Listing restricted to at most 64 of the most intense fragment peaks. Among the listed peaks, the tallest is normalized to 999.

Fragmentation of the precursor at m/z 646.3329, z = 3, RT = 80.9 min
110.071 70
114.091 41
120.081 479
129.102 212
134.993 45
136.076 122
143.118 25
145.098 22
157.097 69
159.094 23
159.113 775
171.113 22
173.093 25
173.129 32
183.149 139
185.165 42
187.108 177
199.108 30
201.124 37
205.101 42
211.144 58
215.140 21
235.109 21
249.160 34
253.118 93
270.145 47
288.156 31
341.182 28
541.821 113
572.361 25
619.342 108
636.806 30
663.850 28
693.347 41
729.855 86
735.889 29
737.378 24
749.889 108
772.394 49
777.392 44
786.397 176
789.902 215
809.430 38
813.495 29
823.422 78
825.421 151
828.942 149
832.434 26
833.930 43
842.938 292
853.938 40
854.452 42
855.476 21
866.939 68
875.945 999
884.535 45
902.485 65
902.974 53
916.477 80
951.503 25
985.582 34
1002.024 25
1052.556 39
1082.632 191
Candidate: SVTAPEDTRRICELLFS
How sure: 0.99
Other contenders: none
PTMs: none
Share of listed intensity explained: 63%
Cleavages seen: 8 of 16
Protein match: Phosphomannomutase 2 (PMM2, O15305)
Location: 230-246
Organism: Homo sapiens
Stretches of unproven order: S1-V2, P5-D7, T8-E13
Peaks accounted for:
110.071 70 ?
114.091 41 ?
120.081 479 imm(F)
129.102 212 ?
134.993 45 ?
136.076 122 ?
143.118 25 ?
145.098 22 int TA-CO
157.097 69 ?
159.094 23 ?
159.113 775 a2
171.113 22 ?
173.093 25 int TA
173.129 32 int VT-CO
183.149 139 ?
185.165 42 ?
187.108 177 b2
199.108 30 ?
201.124 37 int VT
205.101 42 ?
211.144 58 ?
215.140 21 ?
235.109 21 y2-H2O
249.160 34 ?
253.118 93 y2
270.145 47 b3-H2O
288.156 31 b3
341.182 28 b4-H2O
541.821 113 ?
572.361 25 ?
619.342 108 y10^2
636.806 30 ?
663.850 28 ?
693.347 41 ?
729.855 86 b13^2
735.889 29 ?
737.378 24 ?
749.889 108 ?
772.394 49 ?
777.392 44 b14-H2O^2
786.397 176 b14^2
789.902 215 y13^2
809.430 38 ?
813.495 29 ?
823.422 78 ?
825.421 151 y14^2
828.942 149 ?
832.434 26 ?
833.930 43 b15-H2O^2
842.938 292 b15^2
853.938 40 ?
854.452 42 ?
855.476 21 ?
866.939 68 y15-H2O^2
875.945 999 y15^2
884.535 45 ?
902.485 65 ?
902.974 53 ?
916.477 80 b16^2
951.503 25 ?
985.582 34 ?
1002.024 25 ?
1052.556 39 ?
1082.632 191 ?

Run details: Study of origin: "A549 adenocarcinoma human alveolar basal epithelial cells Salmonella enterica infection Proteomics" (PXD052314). Species in the dataset: Escherichia coli and Homo sapiens. Sample details: strain: A549; material: cells. Data were acquired on peptides that had not been treated with a protease. How were the spectra acquired? On Orbitrap Exploris 480, using HCD.